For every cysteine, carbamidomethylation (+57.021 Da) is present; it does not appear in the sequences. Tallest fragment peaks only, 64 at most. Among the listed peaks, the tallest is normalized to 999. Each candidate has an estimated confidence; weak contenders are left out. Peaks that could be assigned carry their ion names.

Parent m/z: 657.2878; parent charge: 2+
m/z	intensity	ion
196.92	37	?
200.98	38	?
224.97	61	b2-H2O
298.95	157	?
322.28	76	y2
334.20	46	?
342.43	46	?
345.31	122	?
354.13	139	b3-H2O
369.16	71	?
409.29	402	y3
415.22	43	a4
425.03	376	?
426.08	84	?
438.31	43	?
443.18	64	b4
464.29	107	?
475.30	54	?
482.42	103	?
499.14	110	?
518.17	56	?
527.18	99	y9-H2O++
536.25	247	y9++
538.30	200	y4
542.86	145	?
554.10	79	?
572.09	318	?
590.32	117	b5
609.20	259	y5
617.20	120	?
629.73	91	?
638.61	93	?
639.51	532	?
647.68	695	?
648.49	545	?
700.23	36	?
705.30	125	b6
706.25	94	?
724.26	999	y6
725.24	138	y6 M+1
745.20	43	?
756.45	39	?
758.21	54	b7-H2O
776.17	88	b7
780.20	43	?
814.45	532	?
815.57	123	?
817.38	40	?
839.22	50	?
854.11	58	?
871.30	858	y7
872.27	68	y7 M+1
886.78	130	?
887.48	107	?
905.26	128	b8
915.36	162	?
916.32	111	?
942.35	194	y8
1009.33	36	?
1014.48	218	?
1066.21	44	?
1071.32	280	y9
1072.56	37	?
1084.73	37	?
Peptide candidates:
1. EIEAFDAESM[+15.9949]R (99%)
Molecular formula: C54H84N14O22S | Backbone bonds with an ion: 8 of 10 | Source protein: Isoform 2 of Serine/threonine-protein kinase TAO2 (TAOK2, Q9UL54-2) | Organism: Homo sapiens | Order taken from the database: E1-I2, M10-R11

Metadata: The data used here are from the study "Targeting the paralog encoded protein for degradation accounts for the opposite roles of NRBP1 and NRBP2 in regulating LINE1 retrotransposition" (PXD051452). Sample from Homo sapiens. Conditions of this sample: strain: MCF-7; material: cells; extract: immunoprecipitate, in-gel trypsin digest. The enzyme used for digestion was trypsin. Expect fragment mass errors of up to 0.5 m/z.